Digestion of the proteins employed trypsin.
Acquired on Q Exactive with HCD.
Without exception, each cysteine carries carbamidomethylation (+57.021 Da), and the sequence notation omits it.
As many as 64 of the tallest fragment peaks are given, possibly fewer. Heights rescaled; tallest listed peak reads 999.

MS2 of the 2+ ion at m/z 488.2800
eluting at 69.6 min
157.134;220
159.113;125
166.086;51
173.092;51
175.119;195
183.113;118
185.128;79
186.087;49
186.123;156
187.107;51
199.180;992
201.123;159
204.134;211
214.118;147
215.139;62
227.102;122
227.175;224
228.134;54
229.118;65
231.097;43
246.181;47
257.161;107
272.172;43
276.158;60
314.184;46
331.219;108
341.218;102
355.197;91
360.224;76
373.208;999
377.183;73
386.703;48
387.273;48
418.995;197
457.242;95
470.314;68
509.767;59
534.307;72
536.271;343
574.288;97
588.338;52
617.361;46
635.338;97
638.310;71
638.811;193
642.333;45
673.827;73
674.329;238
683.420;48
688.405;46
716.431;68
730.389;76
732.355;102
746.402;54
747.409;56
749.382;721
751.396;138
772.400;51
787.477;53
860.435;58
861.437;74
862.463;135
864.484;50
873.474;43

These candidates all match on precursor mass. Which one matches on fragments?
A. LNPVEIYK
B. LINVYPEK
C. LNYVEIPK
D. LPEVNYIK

B
Series b and y, matched ions: 2 for A, 8 for B, 2 for C and 1 for D.

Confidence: near certain
Explained peaks: [(276.158, "y2+"), (373.208, "y3+"), (536.271, "y4+"), (635.338, "y5+"), (749.382, "y6+"), (862.463, "y7+"), (227.175, "b2+"), (341.218, "b3+"), (355.197, "y3-H2O+"), (732.355, "y6-NH3+"), (199.180, "a2+"), (186.123, "int. NV-CO"), (214.118, "int. NV"), (227.102, "int. PE"), (228.134, "int. IN"), (377.183, "int. NVY")]